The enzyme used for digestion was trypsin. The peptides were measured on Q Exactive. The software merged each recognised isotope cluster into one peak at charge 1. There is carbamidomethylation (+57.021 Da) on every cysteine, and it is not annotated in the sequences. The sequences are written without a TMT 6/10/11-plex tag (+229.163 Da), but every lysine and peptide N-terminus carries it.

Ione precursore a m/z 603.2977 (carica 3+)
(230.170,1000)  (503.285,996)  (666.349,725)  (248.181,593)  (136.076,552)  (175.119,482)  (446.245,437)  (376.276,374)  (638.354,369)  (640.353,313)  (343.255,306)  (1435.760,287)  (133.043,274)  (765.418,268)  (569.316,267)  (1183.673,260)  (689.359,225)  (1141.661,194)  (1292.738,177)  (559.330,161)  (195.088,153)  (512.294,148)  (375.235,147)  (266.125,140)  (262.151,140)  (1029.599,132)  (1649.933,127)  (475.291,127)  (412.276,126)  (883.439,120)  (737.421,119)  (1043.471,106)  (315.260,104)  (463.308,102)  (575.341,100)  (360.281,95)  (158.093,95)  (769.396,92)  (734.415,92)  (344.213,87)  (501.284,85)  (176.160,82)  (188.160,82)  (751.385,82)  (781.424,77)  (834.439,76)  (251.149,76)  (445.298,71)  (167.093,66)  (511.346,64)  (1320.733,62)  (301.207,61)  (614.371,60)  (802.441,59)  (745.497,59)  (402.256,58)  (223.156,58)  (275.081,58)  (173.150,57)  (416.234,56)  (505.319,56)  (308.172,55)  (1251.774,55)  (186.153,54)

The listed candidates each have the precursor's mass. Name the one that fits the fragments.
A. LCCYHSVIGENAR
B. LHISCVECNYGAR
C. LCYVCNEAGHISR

Final answer: C, LCYVCNEAGHISR. Series b and y, matched ions: 3 for A, 2 for B and 13 for C.

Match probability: 99%
Ions assigned:
  133.04 C(cam) immonium
  136.08 Y immonium
  158.09 y1-17
  167.09 int. GH-28
  175.12 y1
  195.09 int. GH
  223.16 int. HI-28
  230.17 cleaved tag
  251.15 int. HI
  262.15 y2
  266.13 int. AGH
  275.08 int. CN
  308.17 int. GHI
  315.26 a1
  343.26 b1
  375.24 y3
  475.29 a2
  503.29 b2
  512.29 y4
  569.32 y5
  638.35 a3
  640.35 y6
  666.35 b3
  737.42 a4
  751.39 y7-18
  765.42 b4
  769.40 y7
  883.44 y8
  1043.47 y9